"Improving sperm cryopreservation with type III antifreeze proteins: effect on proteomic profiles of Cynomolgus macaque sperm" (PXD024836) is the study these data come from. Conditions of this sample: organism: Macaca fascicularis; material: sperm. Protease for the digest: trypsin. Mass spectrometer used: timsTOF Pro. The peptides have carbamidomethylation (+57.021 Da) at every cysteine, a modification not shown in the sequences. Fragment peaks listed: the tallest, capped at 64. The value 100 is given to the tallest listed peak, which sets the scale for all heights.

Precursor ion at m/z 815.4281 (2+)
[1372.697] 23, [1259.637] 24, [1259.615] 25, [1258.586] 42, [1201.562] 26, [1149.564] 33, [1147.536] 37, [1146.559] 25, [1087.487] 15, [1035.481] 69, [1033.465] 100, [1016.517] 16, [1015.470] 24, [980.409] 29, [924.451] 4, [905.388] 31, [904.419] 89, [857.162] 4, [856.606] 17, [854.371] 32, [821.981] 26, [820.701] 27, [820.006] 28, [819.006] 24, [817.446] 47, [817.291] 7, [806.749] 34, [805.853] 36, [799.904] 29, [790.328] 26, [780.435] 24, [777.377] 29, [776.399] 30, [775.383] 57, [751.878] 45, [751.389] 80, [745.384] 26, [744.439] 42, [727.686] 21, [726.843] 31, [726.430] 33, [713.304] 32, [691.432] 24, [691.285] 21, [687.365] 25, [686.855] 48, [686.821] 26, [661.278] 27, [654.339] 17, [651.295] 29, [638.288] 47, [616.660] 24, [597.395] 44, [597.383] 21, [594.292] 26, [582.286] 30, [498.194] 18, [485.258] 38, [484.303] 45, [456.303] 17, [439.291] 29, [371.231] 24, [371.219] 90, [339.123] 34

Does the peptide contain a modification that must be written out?
Negative.

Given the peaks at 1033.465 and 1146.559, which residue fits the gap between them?
The two peaks differ by 113.094; this matches leucine or isoleucine (L/I), residue mass 113.084.

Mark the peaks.
775.383 -> y6 | 904.419 -> y7 +E | 1033.465 -> y8 +E | 1146.559 -> y9 +L | 1259.637 -> y10 +L | 1372.697 -> y11 +L | 686.855 -> y11 2+ | 751.389 -> y12 2+ +E | 371.231 -> b3 +KEL | 484.303 -> b4 +L | 597.395 -> b5 +L | 726.430 -> b6 +E | 1201.562 -> b9 +ECW | 1258.586 -> b10 +G | 1015.470 -> y8-H2O | 485.258 -> LLEE internal

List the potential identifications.
KELLLEECWGKPK
Est. probability: 99%

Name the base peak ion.
It is y8 at m/z 1033.465: the last 8 residues (EECWGKPK), charge 1+.

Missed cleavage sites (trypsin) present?
n = 1; after K1.

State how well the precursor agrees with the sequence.
From the calculated m/z, 815.4371, an error of -11.0 ppm follows.